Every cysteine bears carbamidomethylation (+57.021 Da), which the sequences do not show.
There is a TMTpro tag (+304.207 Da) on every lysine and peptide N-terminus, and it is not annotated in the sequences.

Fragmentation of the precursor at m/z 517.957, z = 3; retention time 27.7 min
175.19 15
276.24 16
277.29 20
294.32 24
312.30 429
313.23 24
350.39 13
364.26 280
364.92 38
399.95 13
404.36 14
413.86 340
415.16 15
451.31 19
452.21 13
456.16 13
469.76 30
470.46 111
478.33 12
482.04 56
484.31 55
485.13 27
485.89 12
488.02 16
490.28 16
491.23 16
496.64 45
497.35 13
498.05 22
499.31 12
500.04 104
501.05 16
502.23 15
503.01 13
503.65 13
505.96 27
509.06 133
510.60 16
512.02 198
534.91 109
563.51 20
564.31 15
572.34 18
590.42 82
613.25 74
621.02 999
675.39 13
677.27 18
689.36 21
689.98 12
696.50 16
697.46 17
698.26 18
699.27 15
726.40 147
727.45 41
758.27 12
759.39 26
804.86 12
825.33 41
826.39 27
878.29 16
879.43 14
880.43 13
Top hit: VSVHVIEGDHR (prob. 0.99)
Formula: C61[13C]7H111N19[15N]2O20 | Calculated monoisotopic mass: 1550.8490 Da | Share of listed intensity explained: 58% | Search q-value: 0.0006 | Protein: Fatty acid synthase (FASN, P49327) | Residues: 2472-2482 | Order not shown by the fragments: V1-V3, G8-D9
Assignments:
y2-H2O	294.32
y2	312.30
b6 2+	470.46
y8 2+	482.04
y4	484.31
p-H2O 3+	512.02
b7 2+	534.91
b3	590.42
y5	613.25
b9 2+	621.02
b10 2+	689.36
y6	726.40
y7	825.33

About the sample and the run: Sample organism: Homo sapiens. Conditions of this sample: material: cultured cells; health: pancreatic ductal adenocarcinoma (KRAS mutant); extract: total peptides (global proteome); multiplexed conditions: SCH772984 1 uM vs vehicle (DMSO), 1 h and 24 h; fraction: 15. The protein sample was treated with trypsin for digestion. MS2 spectra: CID, acquired on Orbitrap Fusion Lumos. The fragment scans are low resolution (about ±0.5 m/z).